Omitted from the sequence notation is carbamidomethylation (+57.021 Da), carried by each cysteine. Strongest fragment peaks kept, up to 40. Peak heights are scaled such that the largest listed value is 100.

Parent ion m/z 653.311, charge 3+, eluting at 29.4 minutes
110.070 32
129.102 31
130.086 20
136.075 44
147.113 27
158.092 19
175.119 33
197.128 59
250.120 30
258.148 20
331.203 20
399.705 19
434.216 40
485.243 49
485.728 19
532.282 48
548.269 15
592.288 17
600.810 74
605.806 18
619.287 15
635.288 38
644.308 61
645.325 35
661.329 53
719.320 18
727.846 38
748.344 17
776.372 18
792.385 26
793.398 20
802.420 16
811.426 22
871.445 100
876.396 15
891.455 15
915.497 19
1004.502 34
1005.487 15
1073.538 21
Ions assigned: 644.308 b5-NH3; 661.329 b5; 532.282 b4; 727.846 b12++; 110.070 imm H; 129.102 y1-H2O; 147.113 y1; 258.148 y2-H2O; 130.086 y1-NH3; 399.705 b6++; 719.320 b12-NH3++; 605.806 b10++; 748.344 y6; 876.396 y7; 619.287 y5
Proposed sequence: RFLDEHGNLQEDEVEK (0.99)
Mods: none | Formula: C83H128N24O31 | Intensity explained: 35% | Cleavages seen: 8 of 15 | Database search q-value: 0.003 | Precursor neutral mass: 1956.911 Da | Order not shown by the fragments: R1-D4, G7-L9, E13-E15

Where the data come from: Metaproteomic profiling of the symbiont-bearing trophosome of a methane-seep tubeworm, integrated with symbiont genome and holobiont transcriptome data, to study host-symbiont interdependence. Trophosome tissue from three individuals served as replicates; there are no experimental treatment groups. Sample details: organism: Paraescarpia echinospica with endosymbiont; material: trophosome; setting: deep-sea cold seep. The peptides result from digestion with trypsin. The data come from LTQ Orbitrap.